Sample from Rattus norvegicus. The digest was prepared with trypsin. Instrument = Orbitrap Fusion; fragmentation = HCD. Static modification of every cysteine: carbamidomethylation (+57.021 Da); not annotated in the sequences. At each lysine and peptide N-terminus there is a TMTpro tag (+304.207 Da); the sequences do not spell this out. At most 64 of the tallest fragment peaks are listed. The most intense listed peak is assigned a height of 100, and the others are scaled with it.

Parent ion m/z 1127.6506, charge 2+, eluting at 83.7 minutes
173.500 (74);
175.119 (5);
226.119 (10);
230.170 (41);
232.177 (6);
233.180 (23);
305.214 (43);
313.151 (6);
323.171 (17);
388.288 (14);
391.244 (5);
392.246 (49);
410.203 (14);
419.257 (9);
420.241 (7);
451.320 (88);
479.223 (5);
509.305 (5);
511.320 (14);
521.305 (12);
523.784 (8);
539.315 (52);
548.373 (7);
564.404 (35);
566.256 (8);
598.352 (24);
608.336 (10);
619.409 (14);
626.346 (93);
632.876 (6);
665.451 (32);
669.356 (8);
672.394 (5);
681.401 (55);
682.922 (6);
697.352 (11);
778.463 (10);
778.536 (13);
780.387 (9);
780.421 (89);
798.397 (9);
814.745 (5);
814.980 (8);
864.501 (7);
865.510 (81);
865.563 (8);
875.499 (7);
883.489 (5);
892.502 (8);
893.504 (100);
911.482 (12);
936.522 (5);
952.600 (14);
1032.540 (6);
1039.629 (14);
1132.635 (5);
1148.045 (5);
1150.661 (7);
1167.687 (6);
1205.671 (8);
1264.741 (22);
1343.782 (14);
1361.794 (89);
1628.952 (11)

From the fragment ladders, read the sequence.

The neutral mass is 2253.287 Da for the 2+ precursor at m/z 1127.6506.

y fragments, read from the C-terminus, starting with one water and one proton (19.018):
y1 451.320: +432.302 = K(+304.21)
y2 564.404: +113.084 = L/I
y3 665.451: +101.047 = T
y4 778.536: +113.085 = L/I
y5 865.563: +87.027 = S
y6 952.600: +87.037 = S
y7 1039.629: +87.029 = S
y8 1167.687: +128.058 = Q
y9 1264.741: +97.054 = P
y10 1361.794: +97.053 = P
y(n) 1628.952: +267.158 = a gap of unknown composition
End of the y ladder to MH+: 625.34 = a gap of unknown composition

b series, N-terminal residue first, counted from a proton (1.007):
b1 392.246: +391.239 = S with the terminal +304.21
b2 539.315: +147.069 = F
b3 626.346: +87.031 = S
b5 780.421: +154.075 = a gap that fits G + P (order open)
b6 893.504: +113.083 = L/I

Combined: SFS[gap 154.075]LPPQSSSLTLK. These steps give only the mass of each gap. Any L could be I.

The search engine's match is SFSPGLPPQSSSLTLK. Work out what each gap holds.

Gap 154.075 -> PG (154.074)
The whole peptide comes to 2253.287 Da, against 2253.287 measured.

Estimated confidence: very strong, 99%
Peak identities: y1 at 451.320; y2 at 564.404; y3 at 665.451; y4 at 778.536; y5 at 865.563; y6 at 952.600; y7 at 1039.629; y8 at 1167.687; y9 at 1264.741; y9^2+ at 632.876; y10 at 1361.794; y10^2+ at 681.401; y13 at 1628.952; y13^2+ at 814.980; b1 at 392.246; b2 at 539.315; b3 at 626.346; b5 at 780.421; b6 at 893.504; y8-17 at 1150.661; y10-18 at 1343.782; y10-18^2+ at 672.394; b2-18 at 521.305; b3-18 at 608.336; b6-18 at 875.499; a2 at 511.320; a3 at 598.352; a6 at 865.510; int. PQ at 226.119; int. PQS at 313.151; int. PPQ at 323.171; int. PPQS at 410.203; intact tag at 305.214